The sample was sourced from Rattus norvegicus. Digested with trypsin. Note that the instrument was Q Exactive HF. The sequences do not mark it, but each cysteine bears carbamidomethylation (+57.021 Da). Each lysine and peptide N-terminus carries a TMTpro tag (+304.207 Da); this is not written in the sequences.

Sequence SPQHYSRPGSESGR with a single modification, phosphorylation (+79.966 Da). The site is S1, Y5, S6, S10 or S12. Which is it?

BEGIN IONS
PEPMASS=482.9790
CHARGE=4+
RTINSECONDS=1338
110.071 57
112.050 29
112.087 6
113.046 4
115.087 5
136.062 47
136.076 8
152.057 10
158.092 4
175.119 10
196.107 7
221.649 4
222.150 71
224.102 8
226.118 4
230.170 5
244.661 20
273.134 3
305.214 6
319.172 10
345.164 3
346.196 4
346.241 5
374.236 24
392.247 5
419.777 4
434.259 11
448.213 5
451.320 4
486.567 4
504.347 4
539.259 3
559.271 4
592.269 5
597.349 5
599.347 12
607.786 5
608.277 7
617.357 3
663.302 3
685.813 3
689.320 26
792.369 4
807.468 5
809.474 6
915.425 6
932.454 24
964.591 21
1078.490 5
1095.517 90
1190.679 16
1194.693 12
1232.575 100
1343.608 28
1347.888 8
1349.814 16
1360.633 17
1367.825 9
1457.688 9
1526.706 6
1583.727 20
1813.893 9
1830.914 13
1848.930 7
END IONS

The modified site is S1, giving S[Phospho]PQHYSRPGSESGR. S1 fits y10 at 1095.517, y11 at 1232.575 and y12 at 1360.633; the alternative, Y5, fails to. What is seen for y9 at 932.454, y10 at 1095.517 and y11 at 1232.575 fits S1 and does not fit S6. The site that agrees with y7 at 689.320, y10 at 1095.517 and y11 at 1232.575 is S1 and not S10.

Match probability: 99%
Marked peaks: 110.071 imm H; 112.087 imm R-NH3; 136.076 imm Y; 158.092 y1-NH3; 175.119 y1; 226.118 int PQ; 305.214 tag ion; 319.172 y3; 345.164 y7++; 448.213 y4; 486.567 y13+++; 539.259 y10-H2O++; 592.269 y6; 599.347 b3-H3PO4; 607.786 y11-H2O++; 608.277 y11-NH3++; 689.320 y7; 915.425 y9-NH3; 932.454 y9; 1078.490 y10-NH3; 1095.517 y10; 1232.575 y11; 1343.608 y12-NH3; 1360.633 y12; 1457.688 y13